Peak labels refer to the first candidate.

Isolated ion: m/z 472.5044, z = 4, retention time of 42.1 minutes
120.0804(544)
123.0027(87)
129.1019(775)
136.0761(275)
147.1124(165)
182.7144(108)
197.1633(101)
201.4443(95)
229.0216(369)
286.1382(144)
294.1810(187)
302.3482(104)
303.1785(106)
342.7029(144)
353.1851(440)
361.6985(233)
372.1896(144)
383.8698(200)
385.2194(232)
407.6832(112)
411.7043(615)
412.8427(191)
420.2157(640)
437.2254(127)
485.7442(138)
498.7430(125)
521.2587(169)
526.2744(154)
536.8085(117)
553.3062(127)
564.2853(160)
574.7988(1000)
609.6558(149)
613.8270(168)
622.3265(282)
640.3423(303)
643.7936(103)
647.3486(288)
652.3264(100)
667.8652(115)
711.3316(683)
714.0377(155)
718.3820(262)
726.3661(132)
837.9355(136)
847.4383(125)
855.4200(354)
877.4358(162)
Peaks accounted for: [(147.1124, "y1+"), (294.1810, "y2+"), (526.2744, "y8++"), (574.7988, "y9++"), (385.2194, "b4+"), (553.3062, "b6+"), (640.3423, "b7+"), (129.1019, "y1-H2O+"), (120.0804, "b2-H2O++"), (622.3265, "b7-H2O+"), (361.6985, "b8-NH3++")]
First choice: KQAGPASVPLRTEEEFK (0.90)
Elemental formula: C83H135N23O27
Monoisotopic mass: 1885.9898 Da
Precursor error: -0.7 ppm
Explained intensity: 34%
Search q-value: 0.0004
Order taken from the database: K1-G4, P5-A6, L10-E15

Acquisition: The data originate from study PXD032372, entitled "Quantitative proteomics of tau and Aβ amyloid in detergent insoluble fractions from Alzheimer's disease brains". The sample originates from Homo sapiens. The sample: material: frontal cortex; clinical group: Alzheimer's disease. The protein sample was treated with Lys-N for digestion. The instrument was Orbitrap Eclipse, and the fragmentation method was HCD.